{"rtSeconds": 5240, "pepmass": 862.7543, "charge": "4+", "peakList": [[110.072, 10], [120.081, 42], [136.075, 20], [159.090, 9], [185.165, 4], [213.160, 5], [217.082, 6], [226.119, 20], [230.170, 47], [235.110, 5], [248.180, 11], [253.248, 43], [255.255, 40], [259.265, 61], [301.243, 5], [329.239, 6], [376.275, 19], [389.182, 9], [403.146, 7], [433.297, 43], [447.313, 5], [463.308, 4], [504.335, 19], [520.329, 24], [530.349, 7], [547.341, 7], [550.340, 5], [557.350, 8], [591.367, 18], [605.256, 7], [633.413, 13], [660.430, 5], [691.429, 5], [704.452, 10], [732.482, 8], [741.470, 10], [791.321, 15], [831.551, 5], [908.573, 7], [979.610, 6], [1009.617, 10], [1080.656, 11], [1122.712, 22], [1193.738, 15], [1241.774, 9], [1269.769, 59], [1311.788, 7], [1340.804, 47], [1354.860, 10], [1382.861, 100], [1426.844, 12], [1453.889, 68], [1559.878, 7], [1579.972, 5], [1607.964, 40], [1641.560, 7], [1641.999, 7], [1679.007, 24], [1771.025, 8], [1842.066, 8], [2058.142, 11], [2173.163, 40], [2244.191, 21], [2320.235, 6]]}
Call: [+229.1629]-SK[+229.1629]PHTLFLPQYTDADFILVVLSGK[+229.1629]A
How sure: 50%
Close rivals: [+229.1629]-SK[+229.1629]PHTIFLPQYTDADFILVVLSGK[+229.1629]A (confidence 50%)
Leucine and isoleucine cannot be told apart here.
Precursor neutral mass: 3446.988 Da
Labelled peaks (top candidate): 110.072 immonium H, 120.081 immonium F, 136.075 immonium Y, 230.170 cleaved tag, 389.182 PQY internal, 403.146 TDAD internal, 447.313 y2, 504.335 y3, 591.367 y4, 605.256 PQYTD internal, 704.452 y5, 908.573 b4, 1009.617 b5, 1122.712 b6, 1241.774 a7, 1269.769 b7, 1354.860 a8, 1382.861 b8, 1559.878 y13-NH3, 1579.972 a10, 1607.964 b10, 1771.025 b11, 2058.142 b14, 2173.163 b15, 2320.235 b16

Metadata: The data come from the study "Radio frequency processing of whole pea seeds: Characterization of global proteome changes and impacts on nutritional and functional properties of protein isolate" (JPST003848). organism=Lathyrus oleraceus subsp. oleraceus. Sample details: material: seed protein isolate. The sample was digested using trypsin. Mass spectrometer used: Q Exactive.